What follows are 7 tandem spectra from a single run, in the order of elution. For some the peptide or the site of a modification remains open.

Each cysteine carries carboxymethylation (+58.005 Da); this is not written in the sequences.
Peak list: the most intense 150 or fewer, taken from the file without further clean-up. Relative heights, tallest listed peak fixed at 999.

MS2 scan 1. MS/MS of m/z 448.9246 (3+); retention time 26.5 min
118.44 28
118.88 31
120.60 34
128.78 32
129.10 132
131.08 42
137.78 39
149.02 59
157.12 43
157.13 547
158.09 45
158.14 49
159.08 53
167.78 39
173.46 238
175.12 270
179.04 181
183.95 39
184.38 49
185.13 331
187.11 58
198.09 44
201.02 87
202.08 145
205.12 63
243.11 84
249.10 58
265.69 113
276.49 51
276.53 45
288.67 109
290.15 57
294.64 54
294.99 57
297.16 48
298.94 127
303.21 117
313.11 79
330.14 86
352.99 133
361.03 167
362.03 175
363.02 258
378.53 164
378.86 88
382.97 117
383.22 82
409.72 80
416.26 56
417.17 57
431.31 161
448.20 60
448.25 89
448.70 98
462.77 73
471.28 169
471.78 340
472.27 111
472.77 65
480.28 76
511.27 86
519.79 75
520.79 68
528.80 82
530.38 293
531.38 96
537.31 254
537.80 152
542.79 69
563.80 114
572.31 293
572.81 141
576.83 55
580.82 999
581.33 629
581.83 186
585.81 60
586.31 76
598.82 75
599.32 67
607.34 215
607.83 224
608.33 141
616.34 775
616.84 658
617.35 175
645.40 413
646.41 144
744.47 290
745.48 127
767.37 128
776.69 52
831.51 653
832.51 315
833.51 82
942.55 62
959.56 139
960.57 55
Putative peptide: IASNQSVDVKKR (confidence 99%)
Modifications: none | Theoretical neutral mass: 1343.7521 Da | Mass error: -0.1 ppm | Explained intensity: 70% | Measured neutral mass: 1343.752 Da | Residues whose order the peaks leave open: none
Interpreted peaks: y1 (175.12); y2 (303.21); y3 (431.31); y4 (530.38); y4^2 (265.69); y5 (645.40); y6 (744.47); y7 (831.51); y7^2 (416.26); y8 (959.56); y8^2 (480.28); y9^2 (537.31); y10^2 (580.82); y11^2 (616.34); b2 (185.13); y1-NH3 (158.09); y8-H2O^2 (471.28); y8-NH3^2 (471.78); y9-NH3^2 (528.80); y10-NH3^2 (572.31); y11-H2O^2 (607.34); y11-NH3^2 (607.83); a2 (157.13); internal-AS-CO (131.08); internal-AS (159.08); internal-SV (187.11); internal-SN (202.08); internal-NQ (243.11); internal-SNQ (330.14); internal-SNQS (417.17); a2 iso1 (158.14); y8-NH3^2 iso1 (472.27); y8-NH3^2 iso2 (472.77); y4 iso1 (531.38); y9^2 iso1 (537.80); y10-NH3^2 iso1 (572.81); y10^2 iso1 (581.33); y10^2 iso2 (581.83); y11-NH3^2 iso1 (608.33); y11^2 iso1 (616.84); y11^2 iso2 (617.35); y5 iso1 (646.41); y6 iso1 (745.48); y7 iso1 (832.51); y7 iso2 (833.51)

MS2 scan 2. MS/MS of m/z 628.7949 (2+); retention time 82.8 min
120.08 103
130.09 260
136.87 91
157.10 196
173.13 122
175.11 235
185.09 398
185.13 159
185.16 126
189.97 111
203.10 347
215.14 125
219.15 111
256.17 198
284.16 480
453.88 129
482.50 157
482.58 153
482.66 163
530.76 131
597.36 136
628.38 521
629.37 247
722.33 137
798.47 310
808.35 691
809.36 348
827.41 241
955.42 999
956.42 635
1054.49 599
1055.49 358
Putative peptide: TTVFSCNLGEK (confidence 90%)
Modifications: only the fixed ones | Theoretical neutral mass: 1255.5755 Da | Mass error: -0.2 ppm | Explained intensity: 60% | Protein match: Fatty acid-binding protein 5 (Fabp5, Q05816) | Organism: Mus musculus | Measured neutral mass: 1255.575 Da | Residues whose order the peaks leave open: S5-K11
Interpreted peaks: y7 (808.35); y8 (955.42); y9 (1054.49); b2 (203.10); y1-NH3 (130.09); b2-H2O (185.09); b3-H2O (284.16); a2 (175.11); immonium F (120.08); y7 iso1 (809.36); y8 iso1 (956.42); y9 iso1 (1055.49)

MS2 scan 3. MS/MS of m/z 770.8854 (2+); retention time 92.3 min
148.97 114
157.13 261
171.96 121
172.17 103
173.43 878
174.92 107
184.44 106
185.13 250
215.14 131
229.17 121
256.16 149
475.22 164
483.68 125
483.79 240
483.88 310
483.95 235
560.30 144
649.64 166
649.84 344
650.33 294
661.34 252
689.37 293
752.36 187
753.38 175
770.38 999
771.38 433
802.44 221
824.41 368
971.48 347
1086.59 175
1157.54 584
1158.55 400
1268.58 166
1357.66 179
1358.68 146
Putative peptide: ALAQGEFYTLDGQK (confidence 99%)
Modifications: none | Theoretical neutral mass: 1539.7569 Da | Mass error: -0.4 ppm | Explained intensity: 31% | Protein match: Cell surface hyaluronidase (Cemip2, Q5FWI3) | Organism: Mus musculus | Measured neutral mass: 1539.756 Da | Residues whose order the peaks leave open: A1-L2, G5-E6, L10-K14
Interpreted peaks: y5 (560.30); y6 (661.34); y7 (824.41); y8 (971.48); y10 (1157.54); b2 (185.13); b3 (256.16); y11-NH3 (1268.58); a2 (157.13); y10 iso1 (1158.55)

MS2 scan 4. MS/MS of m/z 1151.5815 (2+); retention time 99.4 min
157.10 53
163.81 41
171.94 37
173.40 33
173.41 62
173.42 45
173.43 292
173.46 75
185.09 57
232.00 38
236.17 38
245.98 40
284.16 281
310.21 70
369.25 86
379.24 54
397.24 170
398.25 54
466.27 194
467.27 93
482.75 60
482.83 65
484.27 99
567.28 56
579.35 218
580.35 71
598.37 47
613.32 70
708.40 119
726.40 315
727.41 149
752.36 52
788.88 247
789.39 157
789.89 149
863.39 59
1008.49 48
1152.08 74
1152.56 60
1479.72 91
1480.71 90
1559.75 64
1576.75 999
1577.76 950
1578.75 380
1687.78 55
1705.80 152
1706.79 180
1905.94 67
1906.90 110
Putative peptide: SPVISIEPPSSTVQQGQDASFK (confidence 90%)
Modifications: none | Theoretical neutral mass: 2301.1489 Da | Mass error: -0.2 ppm | Explained intensity: 79% | Protein match: Basement membrane-specific heparan sulfate proteoglycan core protein (Hspg2, Q05793) | Organism: Mus musculus | Measured neutral mass: 2301.148 Da | Residues whose order the peaks leave open: S1-P2, P9-V13, G16-Q17, D18-K22
Interpreted peaks: y5 (567.28); y7 (752.36); y9 (1008.49); y14 (1479.72); y15 (1576.75); y15^2 (788.88); y16 (1705.80); y18 (1905.94); b2 (185.09); b3 (284.16); b4 (397.24); b5 (484.27); b7 (726.40); y8-NH3 (863.39); y15-NH3 (1559.75); y16-H2O (1687.78); b4-H2O (379.24); b5-H2O (466.27); b6-H2O (579.35); b7-H2O (708.40); a2 (157.10); a4 (369.25); internal-PVI (310.21); b4 iso1 (398.25); b6-H2O iso1 (580.35); b7 iso1 (727.41); y15^2 iso1 (789.39); y15^2 iso2 (789.89); y14 iso1 (1480.71); y15 iso1 (1577.76); y15 iso2 (1578.75)

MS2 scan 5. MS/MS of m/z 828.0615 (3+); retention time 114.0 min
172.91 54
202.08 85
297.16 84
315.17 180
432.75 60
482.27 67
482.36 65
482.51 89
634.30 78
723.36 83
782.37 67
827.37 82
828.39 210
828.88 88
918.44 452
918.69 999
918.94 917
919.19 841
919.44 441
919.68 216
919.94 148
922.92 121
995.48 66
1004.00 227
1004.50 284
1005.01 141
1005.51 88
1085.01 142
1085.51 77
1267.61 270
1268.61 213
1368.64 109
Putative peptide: NSLCPSGGNILTPLLQQDCHQK (confidence 60%)
Measured neutral mass: 2481.163 Da
Interpreted peaks: y10 (1267.61); y10^2 (634.30); y11 (1368.64); y18^2 (1004.00); b2 (202.08); b3 (315.17); y18-NH3^2 (995.48); b3-H2O (297.16); y18^2 iso1 (1004.50); y18^2 iso2 (1005.01); y18^2 iso3 (1005.51); y10 iso1 (1268.61)

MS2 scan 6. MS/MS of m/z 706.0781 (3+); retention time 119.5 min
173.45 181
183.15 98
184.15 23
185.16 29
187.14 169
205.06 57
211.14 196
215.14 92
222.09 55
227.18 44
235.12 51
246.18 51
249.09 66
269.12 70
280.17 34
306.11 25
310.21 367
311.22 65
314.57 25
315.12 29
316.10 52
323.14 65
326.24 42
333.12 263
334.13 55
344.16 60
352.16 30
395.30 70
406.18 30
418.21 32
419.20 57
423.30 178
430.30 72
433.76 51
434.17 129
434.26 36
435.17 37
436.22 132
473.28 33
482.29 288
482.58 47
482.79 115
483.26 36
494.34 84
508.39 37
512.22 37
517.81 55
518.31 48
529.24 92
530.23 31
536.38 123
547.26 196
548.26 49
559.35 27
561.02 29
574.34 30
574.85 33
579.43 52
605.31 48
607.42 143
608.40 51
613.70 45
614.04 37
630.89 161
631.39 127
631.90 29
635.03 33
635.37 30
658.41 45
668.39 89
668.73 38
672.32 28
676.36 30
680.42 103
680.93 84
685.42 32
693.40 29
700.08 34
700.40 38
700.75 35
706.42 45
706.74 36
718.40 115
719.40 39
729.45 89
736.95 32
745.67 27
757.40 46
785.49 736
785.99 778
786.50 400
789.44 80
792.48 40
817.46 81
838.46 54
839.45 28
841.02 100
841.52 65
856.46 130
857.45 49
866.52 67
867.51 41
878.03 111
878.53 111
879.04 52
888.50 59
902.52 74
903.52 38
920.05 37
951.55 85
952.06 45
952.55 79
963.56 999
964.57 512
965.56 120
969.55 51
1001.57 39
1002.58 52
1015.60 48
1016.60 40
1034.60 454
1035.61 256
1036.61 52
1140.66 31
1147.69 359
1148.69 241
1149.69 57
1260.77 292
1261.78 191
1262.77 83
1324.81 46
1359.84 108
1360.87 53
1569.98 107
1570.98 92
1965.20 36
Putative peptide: LTM[+15.9949]GQPLVILAPHAVEALVK (confidence 99%)
Modifications: oxidation on M3 | Theoretical neutral mass: 2115.2126 Da | Mass error: -0.1 ppm | Explained intensity: 79% | Measured neutral mass: 2115.212 Da | Residues whose order the peaks leave open: A17-L18, V19-K20
Interpreted peaks: y2 (246.18); y4 (430.30); y5 (559.35); y6 (658.41); y7 (729.45); y8 (866.52); y8^2 (433.76); y9 (963.56); y9^2 (482.29); y10 (1034.60); y10^2 (517.81); y11 (1147.69); y11^2 (574.34); y12 (1260.77); y12^2 (630.89); y13 (1359.84); y13^2 (680.42); y14^2 (736.95); y15 (1569.98); y15^2 (785.49); y17^2 (878.03); y18^2 (951.55); y19^3 (668.39); b2 (215.14); b4 (419.20); b5 (547.26); b7 (757.40); b8 (856.46); b9 (969.55); y9-H2O^2 (473.28); y16-NH3^2 (841.02); b3-H2O (344.16); b5-H2O (529.24); b5-NH3 (530.23); b8-H2O (838.46); b8-NH3 (839.45); a2 (187.14); p-H2O^3 (700.08); p-NH3^3 (700.40); internal-PL-CO (183.15); internal-M[+15.9949]G (205.06); internal-PL (211.14); internal-IL (227.18); internal-PH (235.12); internal-TM[+15.9949] (249.09); internal-TM[+15.9949]G (306.11); internal-PLV (310.21); internal-LVI (326.24); internal-M[+15.9949]GQ (333.12); internal-PLVI (423.30); internal-TM[+15.9949]GQ (434.17); internal-PLVIL (536.38); internal-PHAVEA (605.31); internal-PLVILA (607.42); internal-PL-CO iso1 (184.15); internal-PLV iso1 (311.22); internal-M[+15.9949]GQ iso1 (334.13); y8^2 iso1 (434.26); internal-TM[+15.9949]GQ iso1 (435.17); y9^2 iso1 (482.79); y10^2 iso1 (518.31); b5 iso1 (548.26); y12^2 iso1 (631.39); y13^2 iso1 (680.93); y15^2 iso1 (785.99); y15^2 iso2 (786.50); y16-NH3^2 iso1 (841.52); y17^2 iso1 (878.53); y17^2 iso2 (879.04); y9 iso1 (964.57); y9 iso2 (965.56); y10 iso1 (1035.61); y10 iso2 (1036.61); y11 iso1 (1148.69); y11 iso2 (1149.69); y12 iso1 (1261.78); y15 iso1 (1570.98)

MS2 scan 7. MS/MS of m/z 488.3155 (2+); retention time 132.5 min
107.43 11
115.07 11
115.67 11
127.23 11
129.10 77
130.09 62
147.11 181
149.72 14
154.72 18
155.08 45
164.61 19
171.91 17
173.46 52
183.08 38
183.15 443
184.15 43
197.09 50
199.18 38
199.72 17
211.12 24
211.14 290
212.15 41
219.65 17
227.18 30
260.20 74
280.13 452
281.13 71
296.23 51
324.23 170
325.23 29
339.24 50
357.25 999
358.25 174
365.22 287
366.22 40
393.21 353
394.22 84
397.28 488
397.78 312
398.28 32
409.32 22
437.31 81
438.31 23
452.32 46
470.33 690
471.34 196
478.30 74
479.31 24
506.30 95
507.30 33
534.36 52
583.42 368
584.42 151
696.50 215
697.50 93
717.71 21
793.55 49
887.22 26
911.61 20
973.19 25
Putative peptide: [-17.0265]-QAPLIIPLK (confidence 99%)
Modifications: cyclisation to pyroglutamate on the N-terminus | Theoretical neutral mass: 974.6165 Da | Mass error: -0.0 ppm | Explained intensity: 94% | Measured neutral mass: 974.616 Da | Residues whose order the peaks leave open: Q1-A2
Interpreted peaks: y1 (147.11); y2 (260.20); y3 (357.25); y4 (470.33); y5 (583.42); y6 (696.50); y7 (793.55); y7^2 (397.28); b2 (183.08); b3 (280.13); b4 (393.21); b5 (506.30); y1-H2O (129.10); y1-NH3 (130.09); y3-H2O (339.24); y4-H2O (452.32); a2 (155.08); a4 (365.22); a5 (478.30); internal-PL-CO (183.15); internal-LI-CO (199.18); internal-PL (211.14); internal-LI (227.18); internal-PLI (324.23); internal-PLII (437.31); internal-PLIIP (534.36); internal-PL-CO iso1 (184.15); internal-PL iso1 (212.15); b3 iso1 (281.13); internal-PLI iso1 (325.23); y3 iso1 (358.25); a4 iso1 (366.22); b4 iso1 (394.22); y7^2 iso1 (397.78); y7^2 iso2 (398.28); internal-PLII iso1 (438.31); y4 iso1 (471.34); a5 iso1 (479.31); b5 iso1 (507.30); y5 iso1 (584.42); y6 iso1 (697.50)

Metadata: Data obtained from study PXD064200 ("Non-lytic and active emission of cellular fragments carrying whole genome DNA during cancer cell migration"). The specimen is from Mus musculus. EV proteins from 200 ml conditioned medium; 20 µg in-gel stacking, DTT reduction, alkylation, trypsin; C18 nanoLC 3 h gradient; Orbitrap Fusion DDA, MS1 120k, HCD 15k, top speed. Cleaved with trypsin. Mass spectrometer: Orbitrap Fusion.